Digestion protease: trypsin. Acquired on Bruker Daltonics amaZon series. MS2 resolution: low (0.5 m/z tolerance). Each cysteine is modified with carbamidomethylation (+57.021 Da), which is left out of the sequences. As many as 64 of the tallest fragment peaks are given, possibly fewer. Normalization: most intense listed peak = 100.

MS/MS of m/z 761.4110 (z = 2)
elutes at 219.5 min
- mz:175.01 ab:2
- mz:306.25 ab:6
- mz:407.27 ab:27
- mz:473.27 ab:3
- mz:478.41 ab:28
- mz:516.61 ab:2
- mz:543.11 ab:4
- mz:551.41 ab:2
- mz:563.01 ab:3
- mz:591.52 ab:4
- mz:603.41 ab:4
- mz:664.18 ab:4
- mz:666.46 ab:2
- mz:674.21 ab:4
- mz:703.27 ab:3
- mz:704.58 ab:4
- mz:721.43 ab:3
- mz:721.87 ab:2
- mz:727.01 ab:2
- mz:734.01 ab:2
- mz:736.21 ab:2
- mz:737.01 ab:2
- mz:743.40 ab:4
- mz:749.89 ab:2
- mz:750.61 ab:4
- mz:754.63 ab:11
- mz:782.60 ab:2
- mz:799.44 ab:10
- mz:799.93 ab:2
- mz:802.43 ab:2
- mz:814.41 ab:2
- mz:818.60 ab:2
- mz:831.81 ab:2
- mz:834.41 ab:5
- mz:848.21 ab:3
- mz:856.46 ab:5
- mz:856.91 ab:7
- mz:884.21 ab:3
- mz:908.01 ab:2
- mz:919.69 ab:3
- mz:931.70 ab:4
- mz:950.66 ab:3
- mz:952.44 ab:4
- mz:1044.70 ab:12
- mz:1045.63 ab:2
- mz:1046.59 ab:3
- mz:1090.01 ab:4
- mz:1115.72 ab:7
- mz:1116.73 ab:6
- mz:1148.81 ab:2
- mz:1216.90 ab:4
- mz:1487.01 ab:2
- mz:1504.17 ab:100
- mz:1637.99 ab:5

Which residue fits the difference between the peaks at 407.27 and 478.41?
The residue mass of alanine (A) is 71.04, which matches the gap of 71.14.

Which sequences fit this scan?
MLEVVMDLLATMR, probability 99%

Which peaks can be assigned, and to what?
306.25 → y(2)
407.27 → y(3)
478.41 → y(4)
591.52 → y(5)
704.58 → y(6)
950.66 → y(8)
1148.81 → y(10)
473.27 → b(4)
818.60 → b(7)
931.70 → b(8)
1044.70 → b(9)
1115.72 → b(10)
1216.90 → b(11)
1045.63 → b(9) 13C

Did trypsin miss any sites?
None were missed.

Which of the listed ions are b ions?
b4, b7, b8, b9, b10 and b11.

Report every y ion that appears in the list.
y2, y3, y4, y5, y6, y8 and y10.